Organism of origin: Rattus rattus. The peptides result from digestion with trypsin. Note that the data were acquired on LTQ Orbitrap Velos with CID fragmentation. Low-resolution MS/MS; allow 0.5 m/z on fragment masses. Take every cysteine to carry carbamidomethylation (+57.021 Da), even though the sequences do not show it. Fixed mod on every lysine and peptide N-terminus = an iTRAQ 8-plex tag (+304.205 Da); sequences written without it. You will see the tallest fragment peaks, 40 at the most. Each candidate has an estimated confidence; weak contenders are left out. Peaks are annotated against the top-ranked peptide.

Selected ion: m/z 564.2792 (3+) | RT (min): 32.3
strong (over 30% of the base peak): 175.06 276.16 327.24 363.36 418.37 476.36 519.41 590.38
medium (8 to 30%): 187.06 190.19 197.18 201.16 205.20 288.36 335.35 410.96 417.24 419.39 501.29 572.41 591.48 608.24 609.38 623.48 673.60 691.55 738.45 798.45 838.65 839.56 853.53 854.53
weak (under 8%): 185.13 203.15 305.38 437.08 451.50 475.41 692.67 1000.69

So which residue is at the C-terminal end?
R, that is, arginine.

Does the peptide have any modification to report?
Yes (oxidation on M5 and oxidation on M8).

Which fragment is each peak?
175.06 = y1 | 276.16 = y2 | 363.36 = y3 | 418.37 = b1 | 419.39 = b1 isotope | 476.36 = y4 | 519.41 = b2 | 572.41 = b3-H2O | 590.38 = b3 | 591.48 = b3 isotope | 608.24 = b8++ | 623.48 = y5 | 673.60 = b4-H2O | 691.55 = b4 | 738.45 = y6 | 838.65 = b5 | 853.53 = y7 | 854.53 = y7 isotope | 1000.69 = y8

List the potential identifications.
ITATM(ox)DDM(ox)LSTR [very high]

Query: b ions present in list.
b1, b2, b3, b4, b5 and b8.